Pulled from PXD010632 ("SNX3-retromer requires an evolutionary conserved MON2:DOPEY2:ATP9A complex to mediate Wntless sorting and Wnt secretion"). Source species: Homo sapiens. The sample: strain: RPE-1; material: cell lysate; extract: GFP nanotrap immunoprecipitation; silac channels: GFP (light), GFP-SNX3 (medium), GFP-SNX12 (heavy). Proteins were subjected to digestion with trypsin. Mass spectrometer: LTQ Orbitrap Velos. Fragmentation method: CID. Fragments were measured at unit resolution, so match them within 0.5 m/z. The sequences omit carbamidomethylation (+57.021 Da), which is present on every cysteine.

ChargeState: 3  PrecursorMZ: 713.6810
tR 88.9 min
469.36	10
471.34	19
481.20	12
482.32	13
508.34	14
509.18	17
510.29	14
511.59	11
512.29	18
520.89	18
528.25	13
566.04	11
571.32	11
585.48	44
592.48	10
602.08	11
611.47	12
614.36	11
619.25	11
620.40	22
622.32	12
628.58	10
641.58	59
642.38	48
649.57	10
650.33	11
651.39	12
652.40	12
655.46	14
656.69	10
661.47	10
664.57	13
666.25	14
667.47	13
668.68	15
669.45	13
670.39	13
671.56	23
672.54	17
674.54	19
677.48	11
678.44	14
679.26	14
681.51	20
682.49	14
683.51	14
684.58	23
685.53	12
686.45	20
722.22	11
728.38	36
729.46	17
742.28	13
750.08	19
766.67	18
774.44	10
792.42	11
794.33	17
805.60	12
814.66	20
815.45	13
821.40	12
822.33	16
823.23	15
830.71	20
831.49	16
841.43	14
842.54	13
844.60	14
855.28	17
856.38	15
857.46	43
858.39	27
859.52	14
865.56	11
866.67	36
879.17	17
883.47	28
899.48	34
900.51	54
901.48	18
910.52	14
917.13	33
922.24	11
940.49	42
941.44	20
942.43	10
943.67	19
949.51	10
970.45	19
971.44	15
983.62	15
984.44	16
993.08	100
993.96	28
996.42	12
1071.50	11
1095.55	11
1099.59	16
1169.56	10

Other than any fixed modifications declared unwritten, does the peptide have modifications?
Yes, it carries a heavy SILAC label on R3 and a heavy SILAC label on K19.

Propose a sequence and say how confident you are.
EGR[Label:13C(6)15N(4)]PSGEAFVELESEEEVK[Label:13C(6)15N(2)]
Confidence: 99%

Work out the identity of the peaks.
b9++ = 471.34 | y4 = 512.29 | b10++ = 520.89 | b11++ = 585.48 | y5 or b12++ = 641.58 | y6 = 728.38 | y6 isotope = 729.46 | b14++ = 750.08 | b8 = 794.33 | b15++ = 814.66 | y7 = 857.46 | y7 isotope = 858.39 | b16++ = 879.17 | b17++ = 943.67 | y8 = 970.45 | y8 isotope = 971.44 | b18++ = 993.08 | y9 = 1099.59 | b11 = 1169.56

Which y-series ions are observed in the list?
y4, y6, y7, y8 and y9.

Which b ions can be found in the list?
b8, b9, b10, b11, b14, b15, b16, b17 and b18.

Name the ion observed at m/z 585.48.
The ion at m/z 585.48 is b11++, corresponding to the first 11 residues (EGRPSGEAFVE), charge 2+.